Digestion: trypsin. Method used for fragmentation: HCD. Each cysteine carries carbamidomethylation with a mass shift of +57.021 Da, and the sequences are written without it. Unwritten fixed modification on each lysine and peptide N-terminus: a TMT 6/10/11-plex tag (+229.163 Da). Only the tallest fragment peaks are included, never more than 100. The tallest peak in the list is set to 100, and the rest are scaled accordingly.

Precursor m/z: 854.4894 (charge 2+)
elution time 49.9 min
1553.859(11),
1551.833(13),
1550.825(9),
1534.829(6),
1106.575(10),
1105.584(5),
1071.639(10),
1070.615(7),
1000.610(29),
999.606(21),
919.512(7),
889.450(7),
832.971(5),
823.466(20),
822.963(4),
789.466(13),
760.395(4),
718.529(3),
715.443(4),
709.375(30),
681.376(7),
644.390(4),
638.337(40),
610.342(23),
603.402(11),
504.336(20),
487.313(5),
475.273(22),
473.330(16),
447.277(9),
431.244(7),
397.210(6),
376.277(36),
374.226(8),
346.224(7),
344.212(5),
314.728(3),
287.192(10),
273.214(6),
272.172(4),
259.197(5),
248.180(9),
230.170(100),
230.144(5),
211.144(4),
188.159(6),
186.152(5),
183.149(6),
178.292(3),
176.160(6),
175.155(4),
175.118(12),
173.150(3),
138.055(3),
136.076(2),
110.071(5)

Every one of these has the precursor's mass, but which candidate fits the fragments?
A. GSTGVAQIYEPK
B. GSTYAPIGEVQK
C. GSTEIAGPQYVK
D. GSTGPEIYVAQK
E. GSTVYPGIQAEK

B = GSTYAPIGEVQK. Matched b and y fragment ions: 5 for A, 12 for B, 4 for C, 5 for D and 4 for E.

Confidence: confident
Peak labels: 230.17 [tag ion] | 638.34 [b4] | 376.28 [y1] | 709.38 [b5] | 610.34 [a4] | 475.27 [b3] | 999.61 [y7] | 504.34 [y2] | 789.47 [y5] | 603.40 [y3] | 287.19 [b1] | 447.28 [a3] | 374.23 [b2] | 681.38 [a5] | 919.51 [b7] | 397.21 [int. PIGE] | 487.31 [y2-NH3] | 1105.58 [b9] | 259.20 [a1] | 136.08 [Y immonium]